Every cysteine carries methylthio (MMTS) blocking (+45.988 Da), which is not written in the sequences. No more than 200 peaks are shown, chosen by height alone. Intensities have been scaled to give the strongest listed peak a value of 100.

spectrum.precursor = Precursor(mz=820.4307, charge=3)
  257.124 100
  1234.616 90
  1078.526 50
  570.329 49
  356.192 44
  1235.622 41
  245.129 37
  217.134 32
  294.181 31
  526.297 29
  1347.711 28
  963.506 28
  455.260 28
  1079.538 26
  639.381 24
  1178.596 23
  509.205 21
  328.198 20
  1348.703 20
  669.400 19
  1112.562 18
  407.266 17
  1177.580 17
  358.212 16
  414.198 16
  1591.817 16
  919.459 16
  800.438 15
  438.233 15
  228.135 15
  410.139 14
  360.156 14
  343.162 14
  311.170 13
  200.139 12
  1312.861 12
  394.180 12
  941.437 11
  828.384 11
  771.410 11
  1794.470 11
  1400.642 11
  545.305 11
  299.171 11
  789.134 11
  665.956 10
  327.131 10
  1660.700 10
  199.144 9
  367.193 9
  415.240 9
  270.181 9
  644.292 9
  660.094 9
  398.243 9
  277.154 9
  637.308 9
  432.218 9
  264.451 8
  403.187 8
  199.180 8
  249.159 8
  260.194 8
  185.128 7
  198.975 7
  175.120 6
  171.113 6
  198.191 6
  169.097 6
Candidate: GAQVVAINDPFIGVDYMVYLFK
Probability: 0.99
Elemental formula: C117H175N25O31S; Intensity explained: 76%; Cleavages seen: 15 of 21
Peaks accounted for:
294.181,y2
407.266,y3
570.329,y4
669.400,y5
800.438,y6
963.506,y7
1078.526,y8
1234.616,y10
1347.711,y11
1591.817,y13
257.124,b3
356.192,b4
455.260,b5
526.297,b6
639.381,b7
1112.562,b11
277.154,y2-NH3
438.233,b5-NH3
328.198,a4
171.113,internal-VA
185.128,internal-AI
199.144,internal-VV
200.139,internal-QV-CO
217.134,internal-PF-CO
228.135,internal-QV
245.129,internal-PF
270.181,internal-VVA
299.171,internal-AQV
327.131,internal-NDP
343.162,internal-IND
358.212,internal-PFI
360.156,internal-DPF
394.180,internal-YMV
410.139,internal-DYM
414.198,internal-AIND
509.205,internal-VDYM
1079.538,y8 isotope
1235.622,y10 isotope
1348.703,y11 isotope

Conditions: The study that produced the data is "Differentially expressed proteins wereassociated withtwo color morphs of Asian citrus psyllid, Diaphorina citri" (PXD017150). Source species: Diaphorina citri. Whole psyllids cryoground, TCA/acetone precipitation, urea/TEAB resuspension, DTT reduction, MMTS alkylation, trypsin digestion, MCX SPE cleanup; LC-MS/MS on a Q Exactive. The proteins had been digested by trypsin. Data were collected on Q Exactive.